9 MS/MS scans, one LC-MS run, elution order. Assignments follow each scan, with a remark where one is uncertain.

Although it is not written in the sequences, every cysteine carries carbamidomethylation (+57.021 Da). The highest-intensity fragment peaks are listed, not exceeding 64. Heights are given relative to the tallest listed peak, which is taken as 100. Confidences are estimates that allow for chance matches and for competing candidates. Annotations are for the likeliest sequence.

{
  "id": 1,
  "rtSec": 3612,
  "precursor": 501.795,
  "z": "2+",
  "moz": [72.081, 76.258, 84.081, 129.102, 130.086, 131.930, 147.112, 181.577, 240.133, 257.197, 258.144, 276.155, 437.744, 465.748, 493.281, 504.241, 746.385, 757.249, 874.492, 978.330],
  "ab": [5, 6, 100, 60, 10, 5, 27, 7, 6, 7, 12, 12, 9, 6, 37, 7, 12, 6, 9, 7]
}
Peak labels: 84.081 immonium K-NH3 | 129.102 y_1-H2O | 493.281 p-NH3(2+) | 147.112 y_1 | 746.385 y_6 | 276.155 y_2 | 258.144 b_4(2+) | 130.086 y_1-NH3 | 874.492 y_7 | 437.744 y_7(2+) | 257.197 b_2 | 72.081 immonium V
Assignment: KKEELVEK
Confidence in the match: fairly confident, 90%
Other possibilities: -
Mods: none | Formula: C44H79N11O15 | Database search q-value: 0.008 | Measured neutral mass: 1001.575 Da

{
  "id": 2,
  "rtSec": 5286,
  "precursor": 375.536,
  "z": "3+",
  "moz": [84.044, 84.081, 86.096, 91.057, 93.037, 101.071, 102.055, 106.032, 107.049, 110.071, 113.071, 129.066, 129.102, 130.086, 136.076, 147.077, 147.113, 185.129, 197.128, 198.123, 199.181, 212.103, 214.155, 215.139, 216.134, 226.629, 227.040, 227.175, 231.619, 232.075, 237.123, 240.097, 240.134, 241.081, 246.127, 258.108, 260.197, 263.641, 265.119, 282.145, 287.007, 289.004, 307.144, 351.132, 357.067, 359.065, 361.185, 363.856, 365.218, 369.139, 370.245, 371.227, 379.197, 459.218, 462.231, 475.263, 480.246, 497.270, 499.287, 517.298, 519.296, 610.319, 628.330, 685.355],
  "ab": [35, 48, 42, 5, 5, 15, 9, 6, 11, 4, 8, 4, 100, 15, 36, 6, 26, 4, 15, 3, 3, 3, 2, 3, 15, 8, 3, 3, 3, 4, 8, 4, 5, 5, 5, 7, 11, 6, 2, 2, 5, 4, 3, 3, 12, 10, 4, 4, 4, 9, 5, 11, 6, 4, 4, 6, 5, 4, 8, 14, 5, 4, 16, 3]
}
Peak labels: 129.102 y_1-H2O | 84.081 immonium K-NH3 | 86.096 immonium L/I | 136.076 immonium Y | 84.044 immonium E-H2O | 147.113 y_1 | 628.330 y_5-NH3 | 216.134 b_2 | 101.071 immonium Q | 130.086 y_1-NH3 | 517.298 y_4 | 260.197 y_2 | 371.227 y_3-NH3 | 102.055 immonium E | 499.287 y_4-H2O | 379.197 b_3 | 370.245 y_3-H2O | 480.246 b_4 | 361.185 b_3-H2O | 462.231 b_4-H2O | 198.123 b_2-H2O | 231.619 b_4-H2O(2+)
Assignment: SKYTQEQIK
Confidence in the match: confident, 99%
Other possibilities: -
Mods: none | Formula: C49H81N13O17 | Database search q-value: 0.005 | Measured neutral mass: 1123.586 Da

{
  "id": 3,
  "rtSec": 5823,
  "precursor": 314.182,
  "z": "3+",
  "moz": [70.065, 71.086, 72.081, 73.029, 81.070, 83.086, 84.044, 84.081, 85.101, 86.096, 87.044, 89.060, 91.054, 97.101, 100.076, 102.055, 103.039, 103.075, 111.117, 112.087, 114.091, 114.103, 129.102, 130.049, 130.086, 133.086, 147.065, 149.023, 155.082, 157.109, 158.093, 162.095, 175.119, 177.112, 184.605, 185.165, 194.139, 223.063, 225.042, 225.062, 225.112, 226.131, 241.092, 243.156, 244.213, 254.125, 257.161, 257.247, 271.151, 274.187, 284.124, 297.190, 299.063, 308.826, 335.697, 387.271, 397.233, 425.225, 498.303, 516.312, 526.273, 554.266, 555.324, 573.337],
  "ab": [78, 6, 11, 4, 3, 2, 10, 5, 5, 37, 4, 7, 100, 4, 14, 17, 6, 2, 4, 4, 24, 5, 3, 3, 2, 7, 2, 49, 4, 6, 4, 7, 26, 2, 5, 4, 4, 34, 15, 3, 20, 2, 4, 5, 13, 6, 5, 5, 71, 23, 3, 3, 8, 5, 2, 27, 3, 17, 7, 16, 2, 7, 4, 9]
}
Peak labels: 70.065 immonium P | 271.151 b_2 | 86.096 immonium L/I | 387.271 y_3 | 175.119 y_1 | 274.187 y_2 | 425.225 b_4 | 102.055 immonium E | 516.312 y_4 | 72.081 immonium V | 84.044 immonium E-H2O | 573.337 y_5 | 498.303 y_4-H2O | 554.266 b_5 | 254.125 b_2-NH3 | 157.109 y_1-H2O | 257.161 y_2-NH3 | 184.605 b_3(2+) | 243.156 a_2 | 555.324 y_5-H2O | 112.087 immonium R-NH3 | 158.093 y_1-NH3 | 194.139 y_3(2+) | 155.082 int. PG | 397.233 a_4 | 284.124 int. PGE | 526.273 a_5 | 335.697 y_6(2+)
Assignment: RNPGELVR
Confidence in the match: confident, 99%
Other possibilities: -
Mods: none | Formula: C39H69N15O12 | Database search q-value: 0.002 | Measured neutral mass: 939.524 Da

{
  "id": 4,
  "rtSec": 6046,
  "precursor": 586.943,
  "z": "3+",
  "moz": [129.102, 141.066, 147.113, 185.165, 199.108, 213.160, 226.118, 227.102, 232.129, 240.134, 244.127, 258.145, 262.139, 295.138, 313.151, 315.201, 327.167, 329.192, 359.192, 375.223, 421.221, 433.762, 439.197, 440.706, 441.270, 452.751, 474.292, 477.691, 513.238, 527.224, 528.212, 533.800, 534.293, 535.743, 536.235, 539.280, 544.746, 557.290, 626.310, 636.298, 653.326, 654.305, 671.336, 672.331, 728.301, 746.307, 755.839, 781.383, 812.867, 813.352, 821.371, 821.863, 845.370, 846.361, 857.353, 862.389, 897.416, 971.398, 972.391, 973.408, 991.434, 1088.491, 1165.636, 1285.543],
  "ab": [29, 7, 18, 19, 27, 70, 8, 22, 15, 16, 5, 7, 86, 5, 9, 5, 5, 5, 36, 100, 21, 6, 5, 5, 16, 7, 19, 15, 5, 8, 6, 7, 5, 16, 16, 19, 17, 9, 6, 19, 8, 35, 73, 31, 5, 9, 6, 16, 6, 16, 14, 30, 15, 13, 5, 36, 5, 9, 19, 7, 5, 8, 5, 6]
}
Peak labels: 671.336 b_6 | 862.389 y_8 | 359.192 b_3 | 654.305 b_6-NH3 | 539.280 b_5-H2O | 544.746 y_10(2+) | 536.235 y_10-NH3(2+) | 535.743 y_10-H2O(2+) | 240.134 b_2-H2O | 845.370 y_8-NH3 | 232.129 y_2 | 821.371 b_15(2+) | 557.290 b_5 | 313.151 int. PTN | 1088.491 y_10 | 653.326 b_6-H2O | 258.145 b_2 | 755.839 b_14-NH3(2+) | 440.706 b_8-NH3(2+) | 991.434 y_9 | 327.167 b_6-H2O(2+) | 295.138 int. PTN-H2O
Assignment: KETPTNPESNKGDENV
Confidence in the match: confident, 99%
Other possibilities: -
Mods: none | Formula: C71H115N21O31 | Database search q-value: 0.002 | Measured neutral mass: 1757.807 Da

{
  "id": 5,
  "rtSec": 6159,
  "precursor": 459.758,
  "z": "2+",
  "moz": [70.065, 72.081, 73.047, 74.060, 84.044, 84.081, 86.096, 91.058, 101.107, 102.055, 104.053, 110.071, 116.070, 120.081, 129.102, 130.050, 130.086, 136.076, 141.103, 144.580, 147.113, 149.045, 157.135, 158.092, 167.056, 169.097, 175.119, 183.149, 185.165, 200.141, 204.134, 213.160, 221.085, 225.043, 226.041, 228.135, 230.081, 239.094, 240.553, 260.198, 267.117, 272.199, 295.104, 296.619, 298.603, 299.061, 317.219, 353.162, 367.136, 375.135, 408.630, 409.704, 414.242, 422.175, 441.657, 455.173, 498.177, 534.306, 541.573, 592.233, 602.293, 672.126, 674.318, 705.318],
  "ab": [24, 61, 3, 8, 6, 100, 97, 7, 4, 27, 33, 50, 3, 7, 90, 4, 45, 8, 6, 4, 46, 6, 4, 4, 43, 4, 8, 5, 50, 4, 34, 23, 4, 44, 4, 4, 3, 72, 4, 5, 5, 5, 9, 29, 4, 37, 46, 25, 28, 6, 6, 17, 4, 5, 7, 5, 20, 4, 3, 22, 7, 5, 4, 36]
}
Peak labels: -
Assignment: unknown
Measured neutral mass: 917.501 Da

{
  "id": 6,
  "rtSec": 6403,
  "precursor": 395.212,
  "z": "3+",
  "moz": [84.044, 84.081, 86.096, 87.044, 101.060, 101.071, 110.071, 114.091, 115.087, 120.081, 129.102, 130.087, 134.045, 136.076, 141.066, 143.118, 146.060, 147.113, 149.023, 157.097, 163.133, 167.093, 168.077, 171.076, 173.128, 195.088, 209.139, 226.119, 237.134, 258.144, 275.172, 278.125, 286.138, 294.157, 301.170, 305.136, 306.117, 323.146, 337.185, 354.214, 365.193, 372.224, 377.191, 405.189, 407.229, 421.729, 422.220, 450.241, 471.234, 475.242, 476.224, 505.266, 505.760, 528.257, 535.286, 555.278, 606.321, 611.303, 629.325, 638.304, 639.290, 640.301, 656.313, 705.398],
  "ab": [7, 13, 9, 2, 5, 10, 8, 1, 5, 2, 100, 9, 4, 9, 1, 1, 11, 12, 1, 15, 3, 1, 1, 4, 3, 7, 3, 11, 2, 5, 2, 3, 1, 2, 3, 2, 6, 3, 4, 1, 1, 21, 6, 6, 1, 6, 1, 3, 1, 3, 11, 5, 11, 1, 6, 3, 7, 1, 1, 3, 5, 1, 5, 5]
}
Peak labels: 129.102 a_2 | 372.224 y_3 | 157.097 b_2 | 84.081 immonium K-NH3 | 147.113 y_1 | 226.119 int. PQ | 505.760 y_9-NH3(2+) | 101.071 immonium Q | 136.076 immonium Y | 130.087 y_1-NH3 | 110.071 immonium H | 84.044 immonium Q-NH3 | 195.088 int. GH | 606.321 y_5 | 421.729 y_7(2+) | 535.286 y_4 | 705.398 y_6 | 258.144 y_2-NH3 | 323.146 int. QGH | 450.241 y_8(2+) | 209.139 int. HV-CO | 237.134 int. HV | 275.172 y_2 | 294.157 int. GHV | 471.234 int. HVAY | 354.214 y_3-H2O | 365.193 int. GHVA | 167.093 int. GH-CO
Assignment: GVQGHVAYPQK
Confidence in the match: confident, 99%
Other possibilities: -
Mods: none | Formula: C53H82N16O15 | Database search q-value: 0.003 | Measured neutral mass: 1182.614 Da

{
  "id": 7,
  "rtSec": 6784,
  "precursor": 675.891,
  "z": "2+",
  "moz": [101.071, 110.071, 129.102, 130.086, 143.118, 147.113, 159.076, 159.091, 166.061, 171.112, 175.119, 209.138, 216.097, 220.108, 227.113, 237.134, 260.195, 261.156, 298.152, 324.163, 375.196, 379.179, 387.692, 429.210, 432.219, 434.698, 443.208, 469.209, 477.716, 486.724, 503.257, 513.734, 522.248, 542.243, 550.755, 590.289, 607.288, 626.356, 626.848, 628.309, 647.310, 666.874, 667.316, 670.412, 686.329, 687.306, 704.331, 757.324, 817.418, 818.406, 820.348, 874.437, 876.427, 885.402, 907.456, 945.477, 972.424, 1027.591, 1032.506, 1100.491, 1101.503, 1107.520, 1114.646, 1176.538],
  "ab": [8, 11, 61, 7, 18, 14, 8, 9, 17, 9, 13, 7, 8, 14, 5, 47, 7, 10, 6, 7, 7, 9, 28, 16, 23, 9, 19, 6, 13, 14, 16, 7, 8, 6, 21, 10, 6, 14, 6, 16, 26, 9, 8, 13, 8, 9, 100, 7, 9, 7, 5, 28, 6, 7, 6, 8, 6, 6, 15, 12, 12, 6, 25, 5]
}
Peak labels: 129.102 y_1-H2O | 237.134 b_2 | 1114.646 y_10 | 626.356 y_11(2+) | 147.113 y_1 | 670.412 y_6 | 110.071 immonium H | 101.071 immonium Q | 209.138 a_2 | 260.195 y_2 | 130.086 y_1-NH3 | 324.163 b_3 | 907.456 b_8
Assignment: VHSTQKPEALLK
Confidence in the match: fairly confident, 95%
Other possibilities: -
Mods: none | Formula: C60H103N17O18 | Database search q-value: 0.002 | Measured neutral mass: 1349.767 Da

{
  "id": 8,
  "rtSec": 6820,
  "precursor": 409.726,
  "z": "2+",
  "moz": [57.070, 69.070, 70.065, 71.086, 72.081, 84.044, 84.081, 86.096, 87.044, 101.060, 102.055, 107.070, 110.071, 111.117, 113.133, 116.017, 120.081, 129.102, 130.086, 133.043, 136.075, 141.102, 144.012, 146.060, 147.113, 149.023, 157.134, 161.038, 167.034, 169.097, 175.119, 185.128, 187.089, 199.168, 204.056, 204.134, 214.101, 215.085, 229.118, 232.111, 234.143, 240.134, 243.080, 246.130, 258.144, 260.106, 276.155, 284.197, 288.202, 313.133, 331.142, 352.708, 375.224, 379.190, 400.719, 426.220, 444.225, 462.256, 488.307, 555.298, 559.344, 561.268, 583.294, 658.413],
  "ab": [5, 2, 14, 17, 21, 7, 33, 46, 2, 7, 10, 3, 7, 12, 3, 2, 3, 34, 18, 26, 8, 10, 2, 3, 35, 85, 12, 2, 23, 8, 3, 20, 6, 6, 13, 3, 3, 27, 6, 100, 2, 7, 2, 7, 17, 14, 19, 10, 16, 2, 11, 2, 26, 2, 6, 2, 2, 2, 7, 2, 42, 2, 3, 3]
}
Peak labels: 86.096 immonium L/I | 147.113 y_1 | 129.102 y_1-H2O | 84.081 immonium K-NH3 | 375.224 y_3 | 133.043 a_1 | 130.086 y_1-NH3 | 331.142 b_3 | 284.197 int. LGI | 488.307 y_4 | 246.130 a_2 | 400.719 p-H2O(2+) | 658.413 y_6 | 426.220 b_4-H2O | 313.133 b_3-H2O | 444.225 b_4
Assignment: CLGIDLK
Confidence in the match: doubtful, 35%
Other possibilities: another sequence or form - leaning, 65%
Measured neutral mass: 817.437 Da

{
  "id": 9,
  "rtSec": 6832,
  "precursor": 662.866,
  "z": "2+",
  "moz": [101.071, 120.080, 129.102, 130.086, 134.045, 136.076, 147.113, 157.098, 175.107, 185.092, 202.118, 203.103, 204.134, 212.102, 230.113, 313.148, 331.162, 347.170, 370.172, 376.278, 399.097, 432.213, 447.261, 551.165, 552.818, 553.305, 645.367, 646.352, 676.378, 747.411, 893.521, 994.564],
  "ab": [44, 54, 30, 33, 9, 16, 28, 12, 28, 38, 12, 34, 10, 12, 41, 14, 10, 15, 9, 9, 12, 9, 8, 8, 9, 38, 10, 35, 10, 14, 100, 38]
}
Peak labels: 893.521 y_8 | 101.071 immonium Q | 230.113 int. TQ | 994.564 y_9 | 553.305 y_10-NH3(2+) | 185.092 b_2-H2O | 203.103 b_2 | 130.086 y_1-NH3 | 129.102 y_1-H2O | 147.113 y_1 | 175.107 a_2 | 313.148 b_3-H2O | 212.102 int. TQ-H2O | 202.118 int. TQ-CO | 331.162 b_3 | 676.378 int. PINHTL | 432.213 b_4 | 552.818 y_10-H2O(2+) | 447.261 y_8(2+)
Assignment: TTQTPINHTLAK
Confidence in the match: fairly confident, 90%
Other possibilities: -
Mods: none | Formula: C57H97N17O19 | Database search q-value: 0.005 | Measured neutral mass: 1323.717 Da

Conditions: The enzyme used for digestion was trypsin.